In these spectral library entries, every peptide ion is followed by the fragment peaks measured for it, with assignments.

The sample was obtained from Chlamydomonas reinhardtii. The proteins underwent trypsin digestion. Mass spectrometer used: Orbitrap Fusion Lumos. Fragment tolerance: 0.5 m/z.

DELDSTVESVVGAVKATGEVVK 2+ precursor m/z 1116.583
173.03   148
199.07   286
217.10   363 a2
228.17   225 y2-H2O
229.08   230 y2-NH3
245.08   999 b2
246.04   278
280.09   125
286.12   195
298.09   185
299.16   261
316.14   170
340.00   157
358.14   373 b3
359.16   147
381.25   228
385.20   158
387.23   173
427.18   156
455.23   190 b4-H2O
458.20   142
468.23   191
473.15   300 b4
474.18   165
486.15   130
487.25   231
497.21   206
508.31   130
526.27   248
529.93   152 y11++
548.23   133
566.15   165
567.25   136
568.24   127
586.33   481
587.28   150
614.26   242
625.33   269
626.23   125
632.33   132 y6
639.39   174
643.22   249 b6-H2O
661.25   224 b6
685.41   255
703.45   385 y7
704.30   270
714.44   128
742.32   201 b7-H2O
743.31   150
813.39   334
814.46   163
831.47   216 y8
841.53   147
912.53   167 y9-H2O
913.50   180 y9-NH3
930.53   269 y9
1001.53   147 y10
1058.61   571 y11
1059.57   294 y11 isotope
1157.66   291 y12
1158.64   256 y12 isotope
1343.74   298 y14
1472.91   128 y15
1473.81   226
P(correct): 99%